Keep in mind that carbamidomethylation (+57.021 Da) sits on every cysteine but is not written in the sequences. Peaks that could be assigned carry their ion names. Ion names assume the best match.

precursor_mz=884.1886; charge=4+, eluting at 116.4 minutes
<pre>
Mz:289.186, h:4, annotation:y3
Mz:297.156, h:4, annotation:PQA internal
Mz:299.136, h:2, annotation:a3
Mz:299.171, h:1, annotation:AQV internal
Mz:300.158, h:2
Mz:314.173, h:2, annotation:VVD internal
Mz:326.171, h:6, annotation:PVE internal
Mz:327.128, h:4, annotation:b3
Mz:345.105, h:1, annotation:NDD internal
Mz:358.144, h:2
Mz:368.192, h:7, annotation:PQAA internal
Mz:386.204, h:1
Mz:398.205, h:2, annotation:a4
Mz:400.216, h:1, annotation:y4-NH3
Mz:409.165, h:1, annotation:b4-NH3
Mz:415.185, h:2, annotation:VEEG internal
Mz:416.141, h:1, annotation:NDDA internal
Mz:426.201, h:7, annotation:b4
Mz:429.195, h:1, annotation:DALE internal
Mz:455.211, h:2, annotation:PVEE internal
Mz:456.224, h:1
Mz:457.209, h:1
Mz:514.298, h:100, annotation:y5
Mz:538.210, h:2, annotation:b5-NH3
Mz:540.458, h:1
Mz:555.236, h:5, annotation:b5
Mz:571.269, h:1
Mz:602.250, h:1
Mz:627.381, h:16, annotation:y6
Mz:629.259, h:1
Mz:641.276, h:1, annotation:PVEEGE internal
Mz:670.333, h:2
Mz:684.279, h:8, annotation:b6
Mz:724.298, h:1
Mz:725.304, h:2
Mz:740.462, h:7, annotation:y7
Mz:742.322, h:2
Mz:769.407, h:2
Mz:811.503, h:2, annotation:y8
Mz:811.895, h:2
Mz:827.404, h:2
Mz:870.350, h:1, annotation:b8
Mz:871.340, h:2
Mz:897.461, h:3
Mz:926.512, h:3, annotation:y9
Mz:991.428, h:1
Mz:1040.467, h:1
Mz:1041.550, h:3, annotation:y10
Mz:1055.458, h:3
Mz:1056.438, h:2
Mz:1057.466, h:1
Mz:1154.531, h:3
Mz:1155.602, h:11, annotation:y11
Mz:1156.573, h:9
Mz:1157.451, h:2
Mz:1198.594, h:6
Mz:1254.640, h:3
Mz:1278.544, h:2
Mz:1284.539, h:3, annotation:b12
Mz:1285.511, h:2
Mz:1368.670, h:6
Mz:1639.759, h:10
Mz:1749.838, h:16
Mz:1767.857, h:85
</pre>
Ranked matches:
1) DNPVEEGETNAQVVDALEAALNVNDDALIPQAAK | 90%
Theoretical neutral mass: 3532.7169 Da
Cleavages seen: 14 of 33
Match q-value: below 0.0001
Protein's organism: Sordaria macrospora
Order not shown by the fragments: D1-P3, G7-E8, T9-Q12, V13-V23, P30-Q31, A32-K34

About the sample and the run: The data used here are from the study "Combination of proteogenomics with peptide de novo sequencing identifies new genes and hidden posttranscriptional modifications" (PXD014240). Sample origin: Sordaria macrospora. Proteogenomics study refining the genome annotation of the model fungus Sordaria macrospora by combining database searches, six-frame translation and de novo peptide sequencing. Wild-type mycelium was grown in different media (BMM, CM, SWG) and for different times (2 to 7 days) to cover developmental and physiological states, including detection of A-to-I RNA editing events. Sample conditions: strain: R19027 (wild type); genotype: wild type; genome: PRJNA391581; material: mycelium; time: 7 days; medium: BMM liquid medium; method: trypsin digestion, pH 8. The proteins were cleaved with trypsin.